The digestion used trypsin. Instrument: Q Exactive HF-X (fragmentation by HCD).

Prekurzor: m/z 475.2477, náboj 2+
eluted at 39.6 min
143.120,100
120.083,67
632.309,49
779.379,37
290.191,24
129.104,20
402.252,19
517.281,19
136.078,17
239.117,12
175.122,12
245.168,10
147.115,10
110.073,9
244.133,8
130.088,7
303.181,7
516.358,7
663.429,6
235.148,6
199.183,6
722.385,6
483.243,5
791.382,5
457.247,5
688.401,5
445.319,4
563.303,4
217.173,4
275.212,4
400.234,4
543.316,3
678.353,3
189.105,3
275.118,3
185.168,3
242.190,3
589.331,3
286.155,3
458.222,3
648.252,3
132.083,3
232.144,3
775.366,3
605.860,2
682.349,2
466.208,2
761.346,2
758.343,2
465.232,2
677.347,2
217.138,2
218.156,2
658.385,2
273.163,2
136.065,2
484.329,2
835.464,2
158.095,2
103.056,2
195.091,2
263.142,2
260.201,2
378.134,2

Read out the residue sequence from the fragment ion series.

The precursor appears at m/z 475.2477 with charge 2+; its neutral mass is 948.481 Da.

y series, C-terminal residue first, counted from water plus a proton (19.018):
y1 175.122: +156.104 = R
y2 232.144: +57.022 = G
y3 303.181: +71.037 = A
y4 402.252: +99.071 = V
y5 517.281: +115.029 = D
y6 632.309: +115.028 = D
y7 779.379: +147.070 = F
Last y ion to MH+: 170.11 = L/I with the terminal +57.02

We match the spectrum to [Carbamidomethyl]-LFDDVAGR, calculated mass 948.466 Da. Caveat: nothing in these steps tells L from I.

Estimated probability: 0.85
What each peak is: y1 (175.12), y2 (232.14), y3 (303.18), y4 (402.25), y5 (517.28), y6 (632.31), y7 (779.38), b7 (775.37), y1-NH3 (158.10), y3-NH3 (286.16), a1 (143.12), a2 (290.19), int. FDD (378.13), immonium F (120.08)